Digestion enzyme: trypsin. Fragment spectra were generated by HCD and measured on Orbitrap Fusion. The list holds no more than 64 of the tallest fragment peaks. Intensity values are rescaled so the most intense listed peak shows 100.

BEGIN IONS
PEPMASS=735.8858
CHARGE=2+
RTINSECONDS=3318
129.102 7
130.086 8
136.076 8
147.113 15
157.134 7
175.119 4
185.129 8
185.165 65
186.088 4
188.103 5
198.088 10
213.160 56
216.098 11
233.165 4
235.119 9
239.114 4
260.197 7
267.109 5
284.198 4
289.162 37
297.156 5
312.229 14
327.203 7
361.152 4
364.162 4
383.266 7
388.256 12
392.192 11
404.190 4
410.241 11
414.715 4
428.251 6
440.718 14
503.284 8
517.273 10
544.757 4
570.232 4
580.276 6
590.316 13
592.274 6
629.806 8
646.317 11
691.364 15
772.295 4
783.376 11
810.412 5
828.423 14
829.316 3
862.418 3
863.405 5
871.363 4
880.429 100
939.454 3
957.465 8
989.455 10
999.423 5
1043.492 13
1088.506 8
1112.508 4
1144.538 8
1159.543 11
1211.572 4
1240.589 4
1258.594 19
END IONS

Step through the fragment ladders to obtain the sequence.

The precursor sits at m/z 735.8858 with charge 2+, so the neutral mass is 1469.757 Da.

y ladder from the C-terminus, baseline water + proton = 19.018:
y1 147.113: +128.095 = K
y2 260.197: +113.084 = L/I
y? 388.256: +128.059 = a mass that would fit Q, or A + G
y? 503.284: +115.028 = tentatively D
y? 590.316: +87.032 = S
y? 691.364: +101.048 = T
y? 828.423: +137.059 = H
y? 957.465: +129.042 = E
y? 1088.506: +131.041 = M
y? 1159.543: +71.037 = A
Last y -> MH+ (whole peptide): 311.22 = an unread stretch

b series | from N-terminus | start H+ (1.007):
b2 213.160: +212.153 = a mass that would fit L/I + V
b3 312.229: +99.069 = V
b4 383.266: +71.037 = A
b? 1211.572: +828.306 = an unread stretch
From the last b ion to the whole peptide (MH+ - H2O): 241.18 = a mass that would fit K + L/I

From these steps alone: (212.153 Da)VAMEHTS(115.028 Da)(128.059 Da)LK. L stands for leucine or isoleucine, which have the same mass.

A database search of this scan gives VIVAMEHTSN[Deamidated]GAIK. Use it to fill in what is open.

The gap of 212.153 is VI, calculated 212.152.
The gap of 115.028 is N[Deamidated], calculated 115.027.
The gap of 128.059 is GA, calculated 128.059.
Whole peptide: calculated 1469.755 Da, measured 1469.757.

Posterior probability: 99%
Fragment assignments:
m/z 129.10: y1-H2O+
m/z 130.09: y1-NH3+
m/z 147.11: y1+
m/z 157.13: AI-CO internal
m/z 185.13: AI internal
m/z 185.17: a2+
m/z 213.16: b2+
m/z 239.11: HT internal
m/z 260.20: y2+
m/z 267.11: EH internal
m/z 284.20: IVA internal
m/z 312.23: b3+
m/z 383.27: b4+
m/z 388.26: y4+
m/z 414.72: y8++
m/z 503.28: y5+
m/z 544.76: y10++
m/z 580.28: y11++
m/z 590.32: y6+
m/z 629.81: y12++
m/z 691.36: y7+
m/z 810.41: y8-H2O+
m/z 828.42: y8+
m/z 939.45: y9-H2O+
m/z 957.47: y9+
m/z 1088.51: y10+
m/z 1159.54: y11+
m/z 1211.57: b12+